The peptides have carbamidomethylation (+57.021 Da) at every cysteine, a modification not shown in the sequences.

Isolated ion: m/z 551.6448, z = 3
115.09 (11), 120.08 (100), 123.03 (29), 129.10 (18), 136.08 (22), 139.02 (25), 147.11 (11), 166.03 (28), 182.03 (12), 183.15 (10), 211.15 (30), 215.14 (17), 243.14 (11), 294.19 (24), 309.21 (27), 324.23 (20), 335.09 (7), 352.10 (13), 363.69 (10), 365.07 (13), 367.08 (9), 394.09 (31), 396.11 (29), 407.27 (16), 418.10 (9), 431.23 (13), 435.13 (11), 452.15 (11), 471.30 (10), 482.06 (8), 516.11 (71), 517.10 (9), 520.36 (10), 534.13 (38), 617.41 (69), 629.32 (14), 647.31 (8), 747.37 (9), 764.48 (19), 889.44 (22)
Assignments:
147.11,y1
294.19,y2
407.27,y3
520.36,y4
617.41,y5
309.21,y5(2+)
764.48,y6
243.14,b2
629.32,b5
363.69,b6(2+)
889.44,b7
129.10,y1-18
215.14,a2
183.15,int(PL-28)
211.15,int(PL)
324.23,int(PLI)
471.30,int(FPLI)
120.08,imm(F)
136.08,imm(Y)
Suggested sequence: LEKEEPYFPLIFK
P(correct): 0.99
Also possible: none
Molecular formula: C82H121N15O21
Calculated monoisotopic mass: 1651.8861 Da
Precursor error: +16.0 ppm
Explained intensity: 54%
Bond coverage: 9 of 12
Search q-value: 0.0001
Source protein: Mga helix-turn-helix domain-containing protein (CKN69_03345, A0A7Z8G5L5)
Position in protein: 381-393
Taxon: Carnobacterium divergens
Order not fixed by the main ion series: L1-E2, K3-E5

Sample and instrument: Recorded for this sample: material: bacterial cells; medium: meat simulation medium; time: exponential growth phase. The peptides come from proteins digested with trypsin. MS2 spectra: HCD, acquired on Q Exactive HF-X.